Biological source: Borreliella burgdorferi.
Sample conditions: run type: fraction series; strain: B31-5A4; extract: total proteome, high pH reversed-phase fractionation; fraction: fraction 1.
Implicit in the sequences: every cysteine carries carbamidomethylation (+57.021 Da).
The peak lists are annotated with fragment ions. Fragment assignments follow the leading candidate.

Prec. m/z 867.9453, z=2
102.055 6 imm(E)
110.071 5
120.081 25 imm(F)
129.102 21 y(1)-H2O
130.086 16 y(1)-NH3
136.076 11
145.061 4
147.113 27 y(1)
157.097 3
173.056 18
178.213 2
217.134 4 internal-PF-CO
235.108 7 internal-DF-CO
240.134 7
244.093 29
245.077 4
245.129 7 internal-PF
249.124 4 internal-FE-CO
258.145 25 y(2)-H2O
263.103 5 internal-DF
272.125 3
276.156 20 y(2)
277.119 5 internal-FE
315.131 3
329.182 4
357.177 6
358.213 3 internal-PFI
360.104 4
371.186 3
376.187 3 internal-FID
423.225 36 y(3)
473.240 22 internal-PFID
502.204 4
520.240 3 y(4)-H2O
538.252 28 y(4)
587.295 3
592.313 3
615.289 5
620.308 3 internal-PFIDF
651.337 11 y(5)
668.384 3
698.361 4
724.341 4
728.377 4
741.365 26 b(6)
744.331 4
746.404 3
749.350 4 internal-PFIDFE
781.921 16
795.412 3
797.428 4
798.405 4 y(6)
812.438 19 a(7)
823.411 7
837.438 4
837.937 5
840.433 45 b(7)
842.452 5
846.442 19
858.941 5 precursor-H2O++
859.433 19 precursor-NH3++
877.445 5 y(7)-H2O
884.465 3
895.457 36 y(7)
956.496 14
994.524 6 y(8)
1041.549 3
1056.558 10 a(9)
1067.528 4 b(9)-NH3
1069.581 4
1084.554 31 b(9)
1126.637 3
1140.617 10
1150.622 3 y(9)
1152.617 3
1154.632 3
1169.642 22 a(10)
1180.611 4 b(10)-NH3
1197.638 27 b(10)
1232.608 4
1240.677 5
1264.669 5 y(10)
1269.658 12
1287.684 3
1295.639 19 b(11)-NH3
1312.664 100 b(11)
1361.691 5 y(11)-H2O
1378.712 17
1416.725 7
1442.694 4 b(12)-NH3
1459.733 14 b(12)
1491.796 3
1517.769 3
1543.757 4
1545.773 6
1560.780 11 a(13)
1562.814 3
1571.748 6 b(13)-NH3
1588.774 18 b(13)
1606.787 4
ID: (ac)-EAIN(deam)NRVPFIDFEK
Confidence in the match: high
Other contenders: (ac)-EAINN(deam)RVPFIDFEK - very low
Modifications: acetylation on the N-terminus and deamidation on N4
Theoretical neutral mass: 1733.8625 Da
Precursor error: +7.8 ppm
Backbone bonds with an ion: 10 of 13
Stretches of unproven order: E1-N4